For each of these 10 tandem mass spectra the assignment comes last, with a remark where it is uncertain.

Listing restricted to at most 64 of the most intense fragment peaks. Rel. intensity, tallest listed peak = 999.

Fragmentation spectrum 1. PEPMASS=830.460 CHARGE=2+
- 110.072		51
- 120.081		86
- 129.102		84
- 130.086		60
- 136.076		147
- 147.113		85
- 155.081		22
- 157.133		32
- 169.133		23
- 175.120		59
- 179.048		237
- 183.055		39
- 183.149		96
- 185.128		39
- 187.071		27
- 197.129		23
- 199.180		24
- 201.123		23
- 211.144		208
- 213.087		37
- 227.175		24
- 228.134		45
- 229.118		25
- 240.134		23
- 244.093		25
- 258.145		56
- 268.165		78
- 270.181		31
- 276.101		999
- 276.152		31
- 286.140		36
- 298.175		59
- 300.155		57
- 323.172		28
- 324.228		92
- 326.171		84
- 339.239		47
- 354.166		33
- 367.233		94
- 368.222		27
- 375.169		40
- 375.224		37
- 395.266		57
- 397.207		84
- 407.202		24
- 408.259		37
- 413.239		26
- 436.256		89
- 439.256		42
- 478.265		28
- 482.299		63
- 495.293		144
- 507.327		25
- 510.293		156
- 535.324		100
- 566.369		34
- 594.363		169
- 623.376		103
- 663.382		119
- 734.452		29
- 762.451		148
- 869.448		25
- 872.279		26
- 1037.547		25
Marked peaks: -
ID: no reliable match

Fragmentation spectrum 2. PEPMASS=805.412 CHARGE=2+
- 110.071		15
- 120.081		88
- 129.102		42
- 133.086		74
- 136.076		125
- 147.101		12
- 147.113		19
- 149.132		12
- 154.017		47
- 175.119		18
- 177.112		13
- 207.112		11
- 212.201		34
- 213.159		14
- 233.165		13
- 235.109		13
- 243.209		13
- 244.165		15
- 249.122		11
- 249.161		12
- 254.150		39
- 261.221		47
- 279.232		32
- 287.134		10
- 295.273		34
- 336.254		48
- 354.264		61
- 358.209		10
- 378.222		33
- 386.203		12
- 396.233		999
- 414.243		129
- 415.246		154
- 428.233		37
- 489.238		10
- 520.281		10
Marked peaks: -
ID: no peptide assigned

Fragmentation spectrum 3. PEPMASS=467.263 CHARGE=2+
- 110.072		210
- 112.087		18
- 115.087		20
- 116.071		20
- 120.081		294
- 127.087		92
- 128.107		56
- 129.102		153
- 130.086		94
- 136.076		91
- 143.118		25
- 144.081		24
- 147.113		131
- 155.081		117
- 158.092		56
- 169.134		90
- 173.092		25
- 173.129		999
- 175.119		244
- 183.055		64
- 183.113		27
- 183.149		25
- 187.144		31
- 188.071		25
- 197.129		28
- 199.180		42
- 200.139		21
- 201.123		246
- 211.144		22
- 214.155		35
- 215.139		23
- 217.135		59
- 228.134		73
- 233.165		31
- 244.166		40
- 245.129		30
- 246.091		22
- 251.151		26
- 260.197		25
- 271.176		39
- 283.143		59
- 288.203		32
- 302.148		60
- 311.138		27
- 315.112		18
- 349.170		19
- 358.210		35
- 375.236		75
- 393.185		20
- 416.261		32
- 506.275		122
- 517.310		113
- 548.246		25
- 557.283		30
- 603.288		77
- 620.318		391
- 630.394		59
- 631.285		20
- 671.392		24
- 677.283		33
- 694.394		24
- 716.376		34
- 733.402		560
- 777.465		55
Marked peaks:
  175.119 y1 +R
  288.203 y2 +L
  375.236 y3 +S
  506.275 y4 +M
  620.318 y5 +N
  733.402 y6 +I
  201.123 b2 +SI
  158.092 y1-NH3
  271.176 y2-NH3
  358.210 y3-NH3
  245.129 y4-NH3++
  603.288 y5-NH3
  302.148 y5-NH3++
  716.376 y6-NH3
  183.113 b2-H2O
  173.129 a2
  200.139 int IN-CO
  228.134 int IN
  246.091 int NM
  112.087 Imm-R-NH3
ID: SIINMSLR, 0.98
Chemical formula: C39H72N12O12S
Monoisotopic mass: 932.5113 Da
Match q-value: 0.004

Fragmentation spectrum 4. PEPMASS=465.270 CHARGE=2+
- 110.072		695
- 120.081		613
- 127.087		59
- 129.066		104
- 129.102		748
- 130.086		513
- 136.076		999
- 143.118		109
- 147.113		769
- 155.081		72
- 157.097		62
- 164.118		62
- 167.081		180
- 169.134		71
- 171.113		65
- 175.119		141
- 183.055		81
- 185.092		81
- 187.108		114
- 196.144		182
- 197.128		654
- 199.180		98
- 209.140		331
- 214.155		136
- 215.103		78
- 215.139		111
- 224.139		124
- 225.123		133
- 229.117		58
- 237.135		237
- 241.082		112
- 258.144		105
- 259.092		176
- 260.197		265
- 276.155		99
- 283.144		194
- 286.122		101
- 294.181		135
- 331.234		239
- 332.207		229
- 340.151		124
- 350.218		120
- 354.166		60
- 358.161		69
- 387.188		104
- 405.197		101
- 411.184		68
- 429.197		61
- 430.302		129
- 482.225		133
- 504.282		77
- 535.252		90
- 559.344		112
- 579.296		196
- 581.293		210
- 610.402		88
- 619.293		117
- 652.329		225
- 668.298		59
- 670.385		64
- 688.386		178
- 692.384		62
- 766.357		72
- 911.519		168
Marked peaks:
  147.113 y1 +K
  260.197 y2 +L
  331.234 y3 +A
  430.302 y4 +V
  559.344 y5 +E
  688.386 y6 +E
  129.102 y1-H2O
  130.086 y1-NH3
  224.139 b2-H2O
  225.123 b2-NH3
  354.166 b3-NH3
  482.225 b4-H2O
  581.293 b5-H2O
  652.329 b6-H2O
  214.155 a2
  340.151 int EEV-H2O
  358.161 int EEV
  429.197 int EEVA
ID: QLEEVALK, 0.99
Chemical formula: C41H72N10O14
Monoisotopic mass: 928.5229 Da
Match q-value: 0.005

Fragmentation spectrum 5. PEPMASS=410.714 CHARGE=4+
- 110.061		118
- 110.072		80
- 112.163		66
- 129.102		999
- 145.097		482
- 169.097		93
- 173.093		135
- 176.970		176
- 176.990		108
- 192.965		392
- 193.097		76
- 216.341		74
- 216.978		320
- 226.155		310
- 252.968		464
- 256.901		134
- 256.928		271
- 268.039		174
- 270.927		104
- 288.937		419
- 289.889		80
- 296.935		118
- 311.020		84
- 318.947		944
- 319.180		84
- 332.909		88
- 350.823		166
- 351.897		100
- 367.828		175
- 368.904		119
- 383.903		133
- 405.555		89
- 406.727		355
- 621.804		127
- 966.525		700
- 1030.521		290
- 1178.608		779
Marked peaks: -
ID: none found

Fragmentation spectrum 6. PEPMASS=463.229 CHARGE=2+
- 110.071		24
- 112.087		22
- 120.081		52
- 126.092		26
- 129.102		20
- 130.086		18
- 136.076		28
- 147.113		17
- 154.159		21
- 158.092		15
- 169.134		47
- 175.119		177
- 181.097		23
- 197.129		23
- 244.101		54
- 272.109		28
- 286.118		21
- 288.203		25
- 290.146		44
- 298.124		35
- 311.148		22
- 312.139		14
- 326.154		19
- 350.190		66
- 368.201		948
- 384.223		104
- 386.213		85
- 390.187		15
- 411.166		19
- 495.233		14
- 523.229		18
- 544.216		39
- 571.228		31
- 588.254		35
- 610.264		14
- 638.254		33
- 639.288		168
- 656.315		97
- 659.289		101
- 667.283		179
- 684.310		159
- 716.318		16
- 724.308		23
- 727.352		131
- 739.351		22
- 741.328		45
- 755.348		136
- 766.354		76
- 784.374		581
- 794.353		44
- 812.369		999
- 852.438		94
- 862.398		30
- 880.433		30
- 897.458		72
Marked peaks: -
ID: no reliable match

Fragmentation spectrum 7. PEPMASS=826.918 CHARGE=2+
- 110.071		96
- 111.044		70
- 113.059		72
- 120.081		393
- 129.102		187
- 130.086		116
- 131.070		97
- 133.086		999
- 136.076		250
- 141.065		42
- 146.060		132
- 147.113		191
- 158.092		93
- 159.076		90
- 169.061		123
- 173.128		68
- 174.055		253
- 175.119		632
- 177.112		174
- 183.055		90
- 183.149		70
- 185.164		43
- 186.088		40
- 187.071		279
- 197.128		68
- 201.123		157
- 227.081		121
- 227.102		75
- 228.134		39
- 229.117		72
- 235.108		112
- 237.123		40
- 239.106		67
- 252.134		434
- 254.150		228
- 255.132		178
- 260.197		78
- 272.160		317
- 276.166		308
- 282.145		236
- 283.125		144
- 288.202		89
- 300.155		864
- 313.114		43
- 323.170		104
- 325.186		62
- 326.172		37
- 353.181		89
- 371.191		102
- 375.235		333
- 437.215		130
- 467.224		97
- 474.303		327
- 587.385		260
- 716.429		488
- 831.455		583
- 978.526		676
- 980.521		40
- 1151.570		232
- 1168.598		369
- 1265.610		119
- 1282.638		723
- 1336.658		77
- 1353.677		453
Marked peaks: -
ID: unidentified

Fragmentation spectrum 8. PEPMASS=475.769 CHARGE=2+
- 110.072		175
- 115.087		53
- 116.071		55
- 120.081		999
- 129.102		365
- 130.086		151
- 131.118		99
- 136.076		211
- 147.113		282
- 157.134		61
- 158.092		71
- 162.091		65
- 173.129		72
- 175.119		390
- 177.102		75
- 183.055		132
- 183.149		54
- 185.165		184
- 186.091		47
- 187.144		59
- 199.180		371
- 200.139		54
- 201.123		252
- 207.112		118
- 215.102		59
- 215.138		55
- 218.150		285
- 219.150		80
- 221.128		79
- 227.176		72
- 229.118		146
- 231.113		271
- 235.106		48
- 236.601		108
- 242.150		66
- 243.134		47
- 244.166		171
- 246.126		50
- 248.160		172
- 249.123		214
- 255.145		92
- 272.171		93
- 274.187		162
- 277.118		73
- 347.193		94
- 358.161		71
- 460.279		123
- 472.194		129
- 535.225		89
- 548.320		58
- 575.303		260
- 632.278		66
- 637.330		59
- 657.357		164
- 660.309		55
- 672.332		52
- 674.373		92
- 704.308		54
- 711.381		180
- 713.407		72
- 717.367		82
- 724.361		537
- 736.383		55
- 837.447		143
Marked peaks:
  175.119 y1 +R
  274.187 y2 +V
  637.330 y5 +SFE
  724.361 y6 +S
  837.447 y7 +L
  227.176 b2 +IL
  158.092 y1-NH3
  199.180 a2
  120.081 Imm-F
ID: ILSSFEVR, 0.80

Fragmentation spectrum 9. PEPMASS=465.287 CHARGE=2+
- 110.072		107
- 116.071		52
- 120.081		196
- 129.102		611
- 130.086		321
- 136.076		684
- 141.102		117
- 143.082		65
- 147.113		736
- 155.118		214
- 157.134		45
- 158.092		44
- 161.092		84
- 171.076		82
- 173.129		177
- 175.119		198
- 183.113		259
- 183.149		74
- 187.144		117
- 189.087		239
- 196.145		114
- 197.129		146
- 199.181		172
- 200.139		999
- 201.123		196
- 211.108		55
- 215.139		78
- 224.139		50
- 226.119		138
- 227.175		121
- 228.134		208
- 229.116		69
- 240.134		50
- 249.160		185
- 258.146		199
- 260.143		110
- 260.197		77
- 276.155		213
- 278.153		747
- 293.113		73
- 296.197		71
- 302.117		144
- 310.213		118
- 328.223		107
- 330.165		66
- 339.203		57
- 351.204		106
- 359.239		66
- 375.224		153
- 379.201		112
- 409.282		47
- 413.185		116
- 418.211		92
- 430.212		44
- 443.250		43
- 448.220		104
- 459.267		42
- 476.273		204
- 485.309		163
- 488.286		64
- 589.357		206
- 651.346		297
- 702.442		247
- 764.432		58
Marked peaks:
  147.113 y1 +K
  276.155 y2 +E
  375.224 y3 +V
  476.273 y4 +T
  589.357 y5 +L
  702.442 y6 +I
  228.134 b2 +NI
  129.102 y1-H2O
  130.086 y1-NH3
  258.146 y2-H2O
  211.108 b2-NH3
  200.139 a2
  310.213 int ILT-H2O
  328.223 int ILT
  330.165 int TVE
  443.250 int LTVE
ID: NIILTVEK, 0.95
Chemical formula: C42H76N10O13
Monoisotopic mass: 928.5593 Da
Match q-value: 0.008

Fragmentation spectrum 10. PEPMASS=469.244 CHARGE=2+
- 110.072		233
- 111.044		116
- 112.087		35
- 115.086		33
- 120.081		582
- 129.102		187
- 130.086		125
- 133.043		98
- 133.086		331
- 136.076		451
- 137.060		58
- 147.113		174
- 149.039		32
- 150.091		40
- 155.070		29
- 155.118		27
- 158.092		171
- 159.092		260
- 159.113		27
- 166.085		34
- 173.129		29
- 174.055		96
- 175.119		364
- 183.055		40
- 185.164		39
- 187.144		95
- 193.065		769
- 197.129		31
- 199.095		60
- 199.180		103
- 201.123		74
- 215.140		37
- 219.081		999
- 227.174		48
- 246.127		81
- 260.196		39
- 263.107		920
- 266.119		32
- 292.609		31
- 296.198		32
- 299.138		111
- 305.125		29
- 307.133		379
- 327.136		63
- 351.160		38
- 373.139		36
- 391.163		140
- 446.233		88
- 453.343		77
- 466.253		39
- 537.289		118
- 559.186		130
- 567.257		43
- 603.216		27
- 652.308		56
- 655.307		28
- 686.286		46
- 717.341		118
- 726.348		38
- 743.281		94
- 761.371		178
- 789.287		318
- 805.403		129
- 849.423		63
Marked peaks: -
ID: unidentified

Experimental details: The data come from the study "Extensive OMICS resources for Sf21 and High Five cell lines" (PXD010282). The study's record names Spodoptera frugiperda and Trichoplusia ni. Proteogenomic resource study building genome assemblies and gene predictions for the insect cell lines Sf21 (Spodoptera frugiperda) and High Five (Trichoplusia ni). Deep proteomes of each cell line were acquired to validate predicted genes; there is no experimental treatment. Enzymatic digestion was performed using trypsin. Fragment peaks have been charge-reduced to 1+ wherever their charge could be determined.